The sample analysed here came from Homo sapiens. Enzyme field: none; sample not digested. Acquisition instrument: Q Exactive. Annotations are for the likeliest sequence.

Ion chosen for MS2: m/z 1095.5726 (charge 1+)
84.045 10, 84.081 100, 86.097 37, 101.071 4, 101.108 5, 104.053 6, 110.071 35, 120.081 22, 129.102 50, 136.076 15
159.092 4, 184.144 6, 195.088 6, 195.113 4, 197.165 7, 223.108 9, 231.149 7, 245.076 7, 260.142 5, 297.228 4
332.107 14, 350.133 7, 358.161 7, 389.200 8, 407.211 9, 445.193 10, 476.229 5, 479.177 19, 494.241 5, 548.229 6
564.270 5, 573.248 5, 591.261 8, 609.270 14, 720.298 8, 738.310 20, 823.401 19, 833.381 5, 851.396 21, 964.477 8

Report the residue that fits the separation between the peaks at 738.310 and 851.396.
The distance between the peaks is 113.086, which fits the residue mass of leucine or isoleucine (L/I), 113.084.

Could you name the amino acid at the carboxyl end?
Leucine or isoleucine, L/I.

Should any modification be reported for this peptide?
No, none.

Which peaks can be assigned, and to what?
- b2 +KM, 260.142
- b3 +F, 407.211
- b4 +S, 494.241
- b5 +D, 609.270
- b6 +E, 738.310
- b7 +I, 851.396
- b8 +L, 964.477
- b4-H2O, 476.229
- b5-H2O, 591.261
- b6-H2O, 720.298
- b7-H2O, 833.381
- a1, 101.108
- a7, 823.401
- internal-SDE, 332.107
- internal-FSD, 350.133
- internal-DEI, 358.161
- internal-SDEI, 445.193
- internal-FSDE, 479.177
- immonium E-H2O, 84.045
- immonium K-NH3, 84.081
- immonium L/I, 86.097
- immonium M, 104.053
- immonium F, 120.081

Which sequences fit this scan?
KMFSDEILL, 99%